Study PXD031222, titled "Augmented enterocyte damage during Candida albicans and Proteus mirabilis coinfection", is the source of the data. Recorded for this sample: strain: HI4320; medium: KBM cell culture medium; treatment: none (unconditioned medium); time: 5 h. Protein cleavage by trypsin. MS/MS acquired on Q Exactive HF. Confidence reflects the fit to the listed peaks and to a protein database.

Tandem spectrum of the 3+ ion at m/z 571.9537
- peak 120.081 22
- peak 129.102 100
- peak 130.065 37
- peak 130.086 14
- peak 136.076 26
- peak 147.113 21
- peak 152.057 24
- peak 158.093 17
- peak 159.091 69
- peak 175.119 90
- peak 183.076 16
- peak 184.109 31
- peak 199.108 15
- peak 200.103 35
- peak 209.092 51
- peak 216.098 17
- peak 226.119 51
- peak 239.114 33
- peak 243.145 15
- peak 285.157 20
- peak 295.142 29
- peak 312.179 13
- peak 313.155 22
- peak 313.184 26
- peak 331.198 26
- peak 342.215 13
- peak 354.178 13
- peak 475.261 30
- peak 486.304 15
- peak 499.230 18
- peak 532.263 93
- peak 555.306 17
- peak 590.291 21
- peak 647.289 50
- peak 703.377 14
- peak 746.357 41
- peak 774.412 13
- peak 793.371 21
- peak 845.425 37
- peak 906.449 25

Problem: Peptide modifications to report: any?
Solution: None to report.

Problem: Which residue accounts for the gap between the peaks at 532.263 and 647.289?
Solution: Delta = 115.026; match: aspartate (D) (residue mass 115.027).

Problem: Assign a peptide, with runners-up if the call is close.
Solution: NKPSQWQVVDGYHR
Match probability: 98%
Alternatives: n/a

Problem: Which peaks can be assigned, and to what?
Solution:
* 532.26 = y4
* 175.12 = y1
* 159.09 = imm W
* 226.12 = b2-17
* 647.29 = y5
* 746.36 = y6
* 845.43 = y7
* 136.08 = imm Y
* 313.18 = internal KPS
* 499.23 = internal PSQW
* 158.09 = y1-17
* 216.10 = internal SQ
* 243.15 = b2
* 312.18 = y2

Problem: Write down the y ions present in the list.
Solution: y1, y2, y4, y5, y6 and y7.

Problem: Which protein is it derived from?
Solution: Immunoglobulin-binding regulator (ibrB, B4EVK8, Proteus mirabilis), residues 98 to 111.

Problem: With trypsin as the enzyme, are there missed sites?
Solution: Zero.

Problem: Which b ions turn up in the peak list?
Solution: b2.